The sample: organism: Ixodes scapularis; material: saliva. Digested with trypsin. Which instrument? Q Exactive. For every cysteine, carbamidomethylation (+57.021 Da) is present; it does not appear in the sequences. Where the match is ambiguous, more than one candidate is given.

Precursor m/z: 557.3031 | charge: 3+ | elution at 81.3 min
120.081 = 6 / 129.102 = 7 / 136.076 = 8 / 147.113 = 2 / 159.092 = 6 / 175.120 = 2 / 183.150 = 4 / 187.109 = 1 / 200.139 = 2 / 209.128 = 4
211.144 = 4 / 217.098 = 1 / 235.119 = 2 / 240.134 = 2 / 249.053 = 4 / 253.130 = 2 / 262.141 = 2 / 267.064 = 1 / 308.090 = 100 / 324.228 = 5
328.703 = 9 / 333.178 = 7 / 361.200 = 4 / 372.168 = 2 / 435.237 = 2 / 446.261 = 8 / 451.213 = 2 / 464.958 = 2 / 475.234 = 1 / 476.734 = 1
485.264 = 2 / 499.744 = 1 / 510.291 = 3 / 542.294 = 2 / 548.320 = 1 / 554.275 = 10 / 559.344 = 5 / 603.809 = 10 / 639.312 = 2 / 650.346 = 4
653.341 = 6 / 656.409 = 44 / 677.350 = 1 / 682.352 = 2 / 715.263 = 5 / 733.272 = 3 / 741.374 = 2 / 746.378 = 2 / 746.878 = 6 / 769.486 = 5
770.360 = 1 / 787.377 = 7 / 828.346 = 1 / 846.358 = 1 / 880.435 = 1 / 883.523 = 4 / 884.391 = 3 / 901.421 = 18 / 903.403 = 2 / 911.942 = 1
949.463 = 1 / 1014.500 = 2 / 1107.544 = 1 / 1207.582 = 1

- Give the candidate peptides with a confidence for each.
  KEGGLGNMNIPLLADK
Confidence: 99%

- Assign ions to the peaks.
  129.102 = y1-H2O; 147.113 = y1; 240.134 = b2-H2O; 262.141 = y2; 324.228 = int IPL; 328.703 = y6²⁺; 333.178 = y3; 446.261 = y4; 451.213 = b9²⁺; 510.291 = int PLLAD; 542.294 = b6; 559.344 = y5; 639.312 = b7-NH3; 769.486 = y7; 770.360 = b8-NH3; 787.377 = b8; 883.523 = y8; 884.391 = b9-NH3; 901.421 = b9; 1014.500 = b10

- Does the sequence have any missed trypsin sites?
  1 in total, after K1.

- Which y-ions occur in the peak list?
  y1, y2, y3, y4, y5, y6, y7 and y8.

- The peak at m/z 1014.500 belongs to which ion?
  The signal at m/z 1014.500 is annotated b10: the first 10 residues (KEGGLGNMNI), charge 1+.